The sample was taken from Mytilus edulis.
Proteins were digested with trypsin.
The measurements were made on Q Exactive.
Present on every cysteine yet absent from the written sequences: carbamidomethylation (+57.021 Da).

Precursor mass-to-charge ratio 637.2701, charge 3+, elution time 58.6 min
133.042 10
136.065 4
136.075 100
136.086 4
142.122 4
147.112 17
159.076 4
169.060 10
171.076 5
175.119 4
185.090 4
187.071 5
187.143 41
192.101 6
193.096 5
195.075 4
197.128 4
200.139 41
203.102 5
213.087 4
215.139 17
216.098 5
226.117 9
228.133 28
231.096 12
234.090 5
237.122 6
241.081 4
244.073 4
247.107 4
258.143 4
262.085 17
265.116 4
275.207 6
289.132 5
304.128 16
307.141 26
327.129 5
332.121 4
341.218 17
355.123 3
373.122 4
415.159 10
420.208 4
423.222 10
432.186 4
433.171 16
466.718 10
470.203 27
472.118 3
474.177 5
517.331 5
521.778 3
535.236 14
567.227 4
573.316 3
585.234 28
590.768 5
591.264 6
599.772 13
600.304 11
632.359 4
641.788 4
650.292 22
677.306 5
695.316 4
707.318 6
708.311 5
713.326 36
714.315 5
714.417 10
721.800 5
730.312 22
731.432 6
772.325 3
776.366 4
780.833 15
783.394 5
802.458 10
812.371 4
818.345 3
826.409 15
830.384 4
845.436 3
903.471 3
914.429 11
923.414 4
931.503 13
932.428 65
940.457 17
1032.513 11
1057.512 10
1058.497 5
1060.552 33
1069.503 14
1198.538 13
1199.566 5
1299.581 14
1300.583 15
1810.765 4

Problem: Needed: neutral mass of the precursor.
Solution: Mass (neutral) 1908.788 Da, computed as (m/z − 1.00728) × 3.

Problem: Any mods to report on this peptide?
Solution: No modifications to list.

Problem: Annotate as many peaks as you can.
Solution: 147.112 -> y1; 307.141 -> y2; 470.203 -> y3; 585.234 -> y4; 713.326 -> y5; 826.409 -> y6; 940.457 -> y7; 1069.503 -> y8; 1198.538 -> y9; 599.772 -> y9^2; 1299.581 -> y10; 650.292 -> y10^2; 730.312 -> y11^2; 780.833 -> y12^2; 187.071 -> b2; 289.132 -> y2-18; 567.227 -> y4-18; 695.316 -> y5-18; 923.414 -> y7-17; 590.768 -> y9-18^2; 591.264 -> y9-17^2; 641.788 -> y10-17^2; 721.800 -> y11-17^2; 772.325 -> y12-17^2; 169.060 -> b2-18; 332.121 -> b3-18; 433.171 -> b4-18; 159.076 -> a2; 200.139 -> int. NI-28; 203.102 -> int. TE-28; 213.087 -> int. TE-18; 228.133 -> int. NI; 231.096 -> int. TE; 234.090 -> int. TC-28; 237.122 -> int. YT-28; 244.073 -> int. TC-18; 247.107 -> int. YT-18; 262.085 -> int. TC; 265.116 -> int. YT; 133.042 -> Imm-C(cam); 136.075 -> Imm-Y; 1300.583 -> y10 M+1

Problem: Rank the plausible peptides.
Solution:
  EGYTCTEENIKDYCK (0.99)

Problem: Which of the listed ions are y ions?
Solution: y1, y2, y3, y4, y5, y6, y7, y8, y9, y10, y11 and y12.

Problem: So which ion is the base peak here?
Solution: The peak at m/z 136.075 is the ion Imm-Y, which here means the immonium ion of tyrosine.